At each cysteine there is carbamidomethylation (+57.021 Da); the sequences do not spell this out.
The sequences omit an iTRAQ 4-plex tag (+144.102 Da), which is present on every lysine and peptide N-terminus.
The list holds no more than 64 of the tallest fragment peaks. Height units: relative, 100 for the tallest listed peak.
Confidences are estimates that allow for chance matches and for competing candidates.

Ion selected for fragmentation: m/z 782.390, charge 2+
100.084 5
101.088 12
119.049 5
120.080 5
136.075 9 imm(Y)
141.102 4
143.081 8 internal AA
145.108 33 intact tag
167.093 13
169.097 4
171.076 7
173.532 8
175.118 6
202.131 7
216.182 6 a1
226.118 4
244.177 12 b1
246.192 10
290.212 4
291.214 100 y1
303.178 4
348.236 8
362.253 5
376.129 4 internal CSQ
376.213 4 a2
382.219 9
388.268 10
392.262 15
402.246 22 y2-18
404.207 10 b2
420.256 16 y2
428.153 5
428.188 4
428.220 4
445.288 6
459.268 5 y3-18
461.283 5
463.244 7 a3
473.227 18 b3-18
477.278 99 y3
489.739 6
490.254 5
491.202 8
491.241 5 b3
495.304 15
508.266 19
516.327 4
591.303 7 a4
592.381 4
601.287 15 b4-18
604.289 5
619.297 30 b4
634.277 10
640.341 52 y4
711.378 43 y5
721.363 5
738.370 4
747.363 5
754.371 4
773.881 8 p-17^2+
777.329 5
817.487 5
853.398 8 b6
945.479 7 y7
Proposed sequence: VCSQYAAYGEK
Conf.: very high
Modified residues: only the fixed ones
Theoretical neutral mass: 1562.7643 Da
Share of listed intensity explained: 66%
Backbone bonds with an ion: 9 of 10
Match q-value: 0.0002
Protein's organism: Homo sapiens

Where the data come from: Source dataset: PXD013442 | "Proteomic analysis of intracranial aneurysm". The sample originates from Homo sapiens. The sample: material: brain vessel tissue; groups in itraq mix: control and three intracranial aneurysm subgroups (pooled). Digest: trypsin. The measurements used LTQ Orbitrap as the mass spectrometer and HCD for fragmentation.